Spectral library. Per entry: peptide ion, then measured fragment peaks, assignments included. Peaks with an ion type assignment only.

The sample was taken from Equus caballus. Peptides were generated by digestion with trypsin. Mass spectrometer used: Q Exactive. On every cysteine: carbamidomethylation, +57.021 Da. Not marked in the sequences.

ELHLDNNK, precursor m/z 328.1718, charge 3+
102.056 50 a1
110.072 999 imm. H
129.103 463 y1-H2O
130.087 118 y1-NH3
147.113 94 y1
181.595 31 b3-H2O^2+
223.156 128 internal LH-CO
244.130 98 y2-NH3
251.151 222 internal LH
261.157 93 y2
358.173 35 y3-NH3
362.184 536 b3-H2O
364.235 23 internal LHL
366.178 36 internal HLD
370.690 49 y6^2+
375.200 42 y3
473.200 26 y4-NH3
475.269 86 b4-H2O
490.229 30 y4
586.286 22 y5-NH3
590.295 80 b5-H2O
603.313 34 y5
Assignment confidence: confident

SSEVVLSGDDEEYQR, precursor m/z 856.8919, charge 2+
102.056 258 imm. E
157.062 353 b2-H2O
175.072 230 b2
175.120 449 y1
201.125 175 internal LS
229.119 263 internal EV
286.104 999 b3-H2O
304.115 823 b3
375.189 117 a4
385.173 212 b4-H2O
403.184 663 b4
724.325 455 y5
1011.405 510 y8
1098.438 919 y9
1211.523 839 y10
1310.597 406 y11
Assignment confidence: confident

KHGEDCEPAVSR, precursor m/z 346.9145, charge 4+
102.056 601 imm. E
110.072 410 imm. H
112.088 110 imm. R-NH3
133.044 384 imm. C(cam)
141.103 160 internal PA-CO
158.093 270 y1-NH3
169.098 98 internal PA
175.120 640 y1
187.109 50 internal VS
227.104 121 internal EP
245.125 298 y2-NH3
249.135 105 b2-NH3
262.152 785 y2
266.161 158 b2
284.131 121 b5^2+
324.131 89 internal HGE
343.210 103 y3-H2O
361.221 999 y3
364.146 236 b6^2+
428.668 105 b7^2+
432.258 363 y4
439.159 157 internal HGED
452.227 100 b4
529.311 201 y5
549.244 87 b5-H2O
567.256 170 b5
727.285 127 b6
856.331 118 b7
Assignment confidence: confident